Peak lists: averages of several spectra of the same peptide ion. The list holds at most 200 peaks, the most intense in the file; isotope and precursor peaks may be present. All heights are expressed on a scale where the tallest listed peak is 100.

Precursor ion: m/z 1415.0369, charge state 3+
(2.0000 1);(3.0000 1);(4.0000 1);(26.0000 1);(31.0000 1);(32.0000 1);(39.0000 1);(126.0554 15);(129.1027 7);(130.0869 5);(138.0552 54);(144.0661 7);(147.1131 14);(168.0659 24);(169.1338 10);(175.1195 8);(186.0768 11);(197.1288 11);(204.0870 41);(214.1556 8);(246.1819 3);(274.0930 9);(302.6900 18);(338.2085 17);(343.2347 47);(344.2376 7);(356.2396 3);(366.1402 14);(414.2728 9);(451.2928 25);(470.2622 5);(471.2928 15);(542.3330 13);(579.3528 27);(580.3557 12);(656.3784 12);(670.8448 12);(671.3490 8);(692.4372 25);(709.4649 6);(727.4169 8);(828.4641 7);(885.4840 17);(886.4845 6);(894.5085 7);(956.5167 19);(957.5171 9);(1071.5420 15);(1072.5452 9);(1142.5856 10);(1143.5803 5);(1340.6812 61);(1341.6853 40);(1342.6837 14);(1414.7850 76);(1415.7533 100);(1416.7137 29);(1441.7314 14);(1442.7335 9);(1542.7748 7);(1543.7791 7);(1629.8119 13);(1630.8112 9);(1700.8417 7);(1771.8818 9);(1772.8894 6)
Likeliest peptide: QILLQIDSLSSGGAAAQSTSGDQSGVAASTTPTADAGTANAGAPVK
Assignment confidence: probable
PTMs: none; Formula: C175H292N52O70; Intensity explained: 60%
Fragment ions: [(1340.6812, "y15"), (343.2347, "y3"), (1341.6853, "y15 isotope"), (579.3528, "b5-NH3"), (692.4372, "b6-NH3"), (451.2928, "b4-NH3"), (956.5167, "y11"), (885.4840, "y10"), (338.2085, "b3-NH3"), (471.2928, "y5"), (1071.5420, "y12"), (147.1131, "y1"), (1441.7314, "y16"), (1342.6837, "y15 2nd isotope"), (1629.8119, "y18"), (542.3330, "y6"), (670.8448, "y15²⁺"), (656.3784, "y7"), (580.3557, "b5-NH3 isotope"), (197.1288, "int. PV"), (1142.5856, "y13"), (169.1338, "int. PV-CO"), (1630.8112, "y18 isotope"), (1072.5452, "y12 isotope"), (414.2728, "y4"), (957.5171, "y11 isotope"), (1771.8818, "y20"), (1442.7335, "y16 isotope"), (727.4169, "y8"), (671.3490, "y15²⁺ isotope"), (214.1556, "a2"), (129.1027, "y1-H2O"), (1542.7748, "y17"), (344.2376, "y3 isotope"), (1700.8417, "y19"), (894.5085, "b8-NH3"), (1543.7791, "y17 isotope"), (828.4641, "y9"), (886.4845, "y10 isotope"), (709.4649, "b6"), (1772.8894, "y20 isotope"), (130.0869, "y1-NH3"), (470.2622, "int. LQID"), (1143.5803, "y13 isotope"), (246.1819, "y2")]

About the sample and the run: The material is from Escherichia coli. The technique used to fragment the peptides was HCD.